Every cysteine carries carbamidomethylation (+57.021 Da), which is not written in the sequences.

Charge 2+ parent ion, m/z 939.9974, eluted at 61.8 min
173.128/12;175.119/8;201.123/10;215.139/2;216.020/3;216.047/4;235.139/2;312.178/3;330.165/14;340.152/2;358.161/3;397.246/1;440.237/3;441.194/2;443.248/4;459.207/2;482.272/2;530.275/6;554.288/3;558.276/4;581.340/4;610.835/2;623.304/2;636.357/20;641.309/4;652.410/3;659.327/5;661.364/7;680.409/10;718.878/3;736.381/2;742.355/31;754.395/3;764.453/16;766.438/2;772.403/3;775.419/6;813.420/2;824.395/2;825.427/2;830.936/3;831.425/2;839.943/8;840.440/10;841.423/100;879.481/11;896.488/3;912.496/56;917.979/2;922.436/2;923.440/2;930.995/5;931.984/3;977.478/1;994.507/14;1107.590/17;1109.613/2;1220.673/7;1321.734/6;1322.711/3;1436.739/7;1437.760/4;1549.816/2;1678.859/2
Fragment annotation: a2 173.128 | y1 175.119 | b2 201.123 | TL internal 215.139 | y2 312.178 | b3 330.165 | ELD-H2O internal 340.152 | ELD internal 358.161 | y3 440.237 | b4 443.248 | ELDT internal 459.207 | b5 558.276 | y10 2+ 610.835 | y5 636.357 | b6-H2O 641.309 | b6 659.327 | y11 2+ 661.364 | y12 2+ 718.878 | b7-H2O 754.395 | y6 764.453 | b7 772.403 | y13 2+ 775.419 | y14-H2O 2+ 830.936 | y14-NH3 2+ 831.425 | y14 2+ 839.943 | y14 2+ isotope 840.440 | y7 879.481 | precursor-H2O 2+ 930.995 | y8-NH3 977.478 | y8 994.507 | y9 1107.590 | y10 1220.673 | y11 1321.734 | y12 1436.739 | y13 1549.816 | y14 1678.859
Match: TVELDTLLDDKPVQHR - 0.99
Precursor mass error: -2.4 ppm | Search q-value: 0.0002 | Order taken from the database: T1-V2, P12-V13

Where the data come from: Digestion was done with trypsin. Acquisition: HCD on Q Exactive HF-X.